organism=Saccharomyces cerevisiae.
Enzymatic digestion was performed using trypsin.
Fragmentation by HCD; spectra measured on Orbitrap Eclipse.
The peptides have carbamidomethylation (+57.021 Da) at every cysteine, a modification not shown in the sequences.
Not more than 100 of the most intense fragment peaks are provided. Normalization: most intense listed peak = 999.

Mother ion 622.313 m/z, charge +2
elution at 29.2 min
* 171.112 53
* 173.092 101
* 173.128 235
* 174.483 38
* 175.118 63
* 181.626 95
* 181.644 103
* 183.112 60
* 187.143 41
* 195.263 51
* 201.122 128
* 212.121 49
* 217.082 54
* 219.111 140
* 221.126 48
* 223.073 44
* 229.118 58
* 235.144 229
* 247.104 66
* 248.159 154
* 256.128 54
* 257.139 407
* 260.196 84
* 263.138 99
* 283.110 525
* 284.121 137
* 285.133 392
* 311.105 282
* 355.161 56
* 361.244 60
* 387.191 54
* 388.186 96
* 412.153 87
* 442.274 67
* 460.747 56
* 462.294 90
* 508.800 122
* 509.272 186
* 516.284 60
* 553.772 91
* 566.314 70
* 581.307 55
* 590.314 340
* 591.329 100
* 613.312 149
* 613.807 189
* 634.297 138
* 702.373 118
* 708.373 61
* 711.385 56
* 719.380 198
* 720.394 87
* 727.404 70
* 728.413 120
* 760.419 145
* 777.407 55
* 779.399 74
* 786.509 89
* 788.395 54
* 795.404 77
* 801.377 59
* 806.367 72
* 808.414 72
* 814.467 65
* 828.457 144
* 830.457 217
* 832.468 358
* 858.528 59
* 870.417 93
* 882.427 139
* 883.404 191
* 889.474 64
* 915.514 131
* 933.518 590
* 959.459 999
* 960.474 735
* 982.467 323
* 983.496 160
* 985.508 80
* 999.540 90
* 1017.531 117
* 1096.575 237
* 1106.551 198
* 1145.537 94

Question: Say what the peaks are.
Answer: y2 +TK (248.159) | y3 +L (361.244) | y4 +T (462.294) | y5 +E (591.329) | y6 +Q (719.380) | y7 +I (832.468) | y8 +T (933.518) | y9 +Y (1096.575) | b2 +M[Oxidation]Y (311.105) | b3 +T (412.153) | b7 (883.404) | y6-NH3 (702.373) | y7-H2O (814.467) | y8-H2O (915.514) | b2-CH4SO (247.104) | a2 (283.110) | precursor-CH4SO++ (590.314) | precursor-H2O++ (613.312) | precursor-NH3++ (613.807)

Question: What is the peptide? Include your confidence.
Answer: M[Oxidation]YTIQETLTK (prob. 99%)

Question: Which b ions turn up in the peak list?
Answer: b2, b3 and b7.

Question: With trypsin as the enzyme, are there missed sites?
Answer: There are none.